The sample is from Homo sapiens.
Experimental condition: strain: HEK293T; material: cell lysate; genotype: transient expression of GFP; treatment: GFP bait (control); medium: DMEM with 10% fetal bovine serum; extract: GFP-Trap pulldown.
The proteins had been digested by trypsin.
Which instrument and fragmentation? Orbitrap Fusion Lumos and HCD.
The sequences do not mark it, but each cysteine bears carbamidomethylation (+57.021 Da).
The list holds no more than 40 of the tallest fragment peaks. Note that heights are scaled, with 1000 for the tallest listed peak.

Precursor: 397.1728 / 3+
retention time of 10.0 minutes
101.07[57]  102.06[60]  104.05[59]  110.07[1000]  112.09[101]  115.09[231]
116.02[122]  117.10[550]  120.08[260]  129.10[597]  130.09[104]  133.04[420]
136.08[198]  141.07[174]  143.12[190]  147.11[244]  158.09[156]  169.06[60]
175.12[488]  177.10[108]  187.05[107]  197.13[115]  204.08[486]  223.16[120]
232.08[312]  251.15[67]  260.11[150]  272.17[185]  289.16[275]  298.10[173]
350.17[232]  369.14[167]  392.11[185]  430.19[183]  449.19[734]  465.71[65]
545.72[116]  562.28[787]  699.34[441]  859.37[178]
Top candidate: VCACHLCGGR
Chance of being right: 99%
Modifications: only the fixed ones | Monoisotopic mass: 1188.4951 Da | Error: +1.3 ppm | Share of listed intensity explained: 67% | Bonds covered: 8 of 9 | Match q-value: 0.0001 | Protein's organism: Homo sapiens | Neutral mass: 1188.497 Da | Stretches of unproven order: none
Marked peaks: 110.07 H immonium | 112.09 R-NH3 immonium | 133.04 C(cam) immonium | 158.09 y1-NH3 | 175.12 y1 | 204.08 internal CA-CO | 223.16 internal HL-CO | 232.08 internal CA | 251.15 internal HL | 260.11 b2 | 289.16 y3 | 298.10 internal CH | 350.17 y6^2 | 369.14 internal ACH | 392.11 internal CAC | 430.19 y7^2 | 449.19 y4 | 465.71 y8^2 | 545.72 y9^2 | 562.28 y5 | 699.34 y6 | 859.37 y7